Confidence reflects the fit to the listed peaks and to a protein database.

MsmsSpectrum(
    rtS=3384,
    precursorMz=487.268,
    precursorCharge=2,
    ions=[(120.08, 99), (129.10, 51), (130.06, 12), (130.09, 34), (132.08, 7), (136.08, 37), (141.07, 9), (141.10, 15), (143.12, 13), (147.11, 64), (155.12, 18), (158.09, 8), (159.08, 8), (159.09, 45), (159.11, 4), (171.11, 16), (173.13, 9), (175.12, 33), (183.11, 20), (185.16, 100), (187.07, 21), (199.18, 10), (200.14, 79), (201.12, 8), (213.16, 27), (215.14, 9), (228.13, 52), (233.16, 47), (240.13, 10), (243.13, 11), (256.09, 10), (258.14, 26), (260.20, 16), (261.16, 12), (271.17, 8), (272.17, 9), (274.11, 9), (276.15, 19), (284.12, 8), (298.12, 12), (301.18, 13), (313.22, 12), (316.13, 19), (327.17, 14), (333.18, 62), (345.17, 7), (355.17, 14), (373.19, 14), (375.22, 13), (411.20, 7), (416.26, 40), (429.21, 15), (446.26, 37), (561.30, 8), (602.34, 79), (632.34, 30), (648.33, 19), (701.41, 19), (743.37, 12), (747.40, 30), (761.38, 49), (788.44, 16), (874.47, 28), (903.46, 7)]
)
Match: VLEWIGEK
Assignment confidence: 99%
Calculated monoisotopic mass: 972.5280 Da; Backbone bonds with an ion: 7 of 7; From protein: Integrator complex assembly factor WDR73 (Wdr73, Q9CWR1); Organism: Mus musculus; Measured neutral mass: 972.521 Da; Order not fixed by the main ion series: none
Fragment annotation:
| m/z | ion |
|---|---|
| 147.11 | y1 |
| 276.15 | y2 |
| 333.18 | y3 |
| 446.26 | y4 |
| 632.34 | y5 |
| 761.38 | y6 |
| 874.47 | y7 |
| 213.16 | b2 |
| 129.10 | y1-H2O |
| 130.09 | y1-NH3 |
| 258.14 | y2-H2O |
| 743.37 | y6-H2O |
| 185.16 | a2 |
| 411.20 | int. LEW-H2O |
| 429.21 | int. LEW |
| 159.09 | imm W |
Probably co-isolated: NIVSWVEK, charge 2, m/z 487.77; its peaks: b2 228.13, y3 375.22, y4 561.30, y5 648.33, y6 747.40

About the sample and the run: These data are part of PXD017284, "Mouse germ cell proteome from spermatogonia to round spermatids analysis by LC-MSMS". The sample was prepared from Mus musculus. Digestion of the proteins employed trypsin. Note that the data were acquired on Q Exactive HF with HCD fragmentation.